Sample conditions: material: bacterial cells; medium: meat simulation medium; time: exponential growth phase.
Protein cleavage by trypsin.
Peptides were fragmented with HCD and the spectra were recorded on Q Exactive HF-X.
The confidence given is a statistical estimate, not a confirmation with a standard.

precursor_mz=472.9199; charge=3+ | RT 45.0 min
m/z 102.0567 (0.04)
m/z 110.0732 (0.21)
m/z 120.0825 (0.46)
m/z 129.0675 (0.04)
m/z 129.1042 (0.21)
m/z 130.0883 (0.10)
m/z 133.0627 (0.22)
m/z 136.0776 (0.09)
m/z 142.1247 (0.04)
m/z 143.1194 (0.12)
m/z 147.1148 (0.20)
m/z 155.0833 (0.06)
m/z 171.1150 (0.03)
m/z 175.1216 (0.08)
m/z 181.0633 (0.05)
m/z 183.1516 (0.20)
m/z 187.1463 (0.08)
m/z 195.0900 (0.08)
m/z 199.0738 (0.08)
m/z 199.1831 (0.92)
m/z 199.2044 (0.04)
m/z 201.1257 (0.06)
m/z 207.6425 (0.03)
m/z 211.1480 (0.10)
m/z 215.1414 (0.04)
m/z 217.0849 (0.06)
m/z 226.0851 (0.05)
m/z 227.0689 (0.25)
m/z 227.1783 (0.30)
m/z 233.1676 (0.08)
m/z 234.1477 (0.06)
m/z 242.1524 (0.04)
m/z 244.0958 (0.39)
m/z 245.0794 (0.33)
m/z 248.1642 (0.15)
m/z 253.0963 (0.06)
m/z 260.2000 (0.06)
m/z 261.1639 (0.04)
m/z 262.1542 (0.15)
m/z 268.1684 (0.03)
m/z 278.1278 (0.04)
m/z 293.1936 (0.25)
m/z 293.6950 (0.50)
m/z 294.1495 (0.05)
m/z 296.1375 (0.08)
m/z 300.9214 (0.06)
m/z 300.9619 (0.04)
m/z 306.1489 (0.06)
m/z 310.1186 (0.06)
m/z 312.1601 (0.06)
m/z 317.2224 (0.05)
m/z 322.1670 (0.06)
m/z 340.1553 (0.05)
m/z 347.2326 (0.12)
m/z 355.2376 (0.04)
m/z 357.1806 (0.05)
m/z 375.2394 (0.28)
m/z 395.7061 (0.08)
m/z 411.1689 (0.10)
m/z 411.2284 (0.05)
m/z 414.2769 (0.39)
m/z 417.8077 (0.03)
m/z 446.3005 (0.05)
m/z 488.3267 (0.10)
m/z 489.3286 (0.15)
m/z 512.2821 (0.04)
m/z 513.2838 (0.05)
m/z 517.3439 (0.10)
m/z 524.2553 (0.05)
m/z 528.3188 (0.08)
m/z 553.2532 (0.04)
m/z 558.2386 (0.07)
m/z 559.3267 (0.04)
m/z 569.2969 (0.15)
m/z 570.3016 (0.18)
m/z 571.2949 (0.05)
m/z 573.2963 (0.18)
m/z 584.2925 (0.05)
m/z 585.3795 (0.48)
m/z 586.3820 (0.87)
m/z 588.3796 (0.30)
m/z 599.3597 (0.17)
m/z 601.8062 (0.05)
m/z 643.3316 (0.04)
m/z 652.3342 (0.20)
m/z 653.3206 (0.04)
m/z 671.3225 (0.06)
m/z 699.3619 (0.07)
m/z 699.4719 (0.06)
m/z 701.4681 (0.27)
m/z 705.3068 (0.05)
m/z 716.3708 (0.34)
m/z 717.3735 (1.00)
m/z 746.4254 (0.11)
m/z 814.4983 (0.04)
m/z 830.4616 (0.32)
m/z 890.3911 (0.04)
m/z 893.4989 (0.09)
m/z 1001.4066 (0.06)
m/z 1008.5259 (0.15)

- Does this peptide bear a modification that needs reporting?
  No modifications to list.

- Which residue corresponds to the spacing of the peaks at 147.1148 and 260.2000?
  Difference 113.0852, in line with leucine or isoleucine (L/I) (residue mass 113.0841).

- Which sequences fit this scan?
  {"ITGHDFFANPGLK": "99%"}

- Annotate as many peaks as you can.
  147.11 (y1); 260.20 (y2); 317.22 (y3); 414.28 (y4); 207.64 (y4²⁺); 528.32 (y5); 599.36 (y6); 746.43 (y7); 893.50 (y8); 1008.53 (y9); 573.30 (y10²⁺); 601.81 (y11²⁺); 652.33 (y12²⁺); 215.14 (b2); 524.26 (b5); 671.32 (b6); 129.10 (y1-H2O); 130.09 (y1-NH3); 643.33 (y12-H2O²⁺); 653.32 (b6-H2O); 187.15 (a2); 110.07 (Imm-H); 120.08 (Imm-F)
Another precursor seems to contribute: DQLAAVLSK, 2+, precursor 472.78. Ions: 234.15 (y2); 244.10 (b2); 347.23 (y3); 357.18 (b3); 446.30 (y4); 517.34 (y5); 588.38 (y6); 701.47 (y7)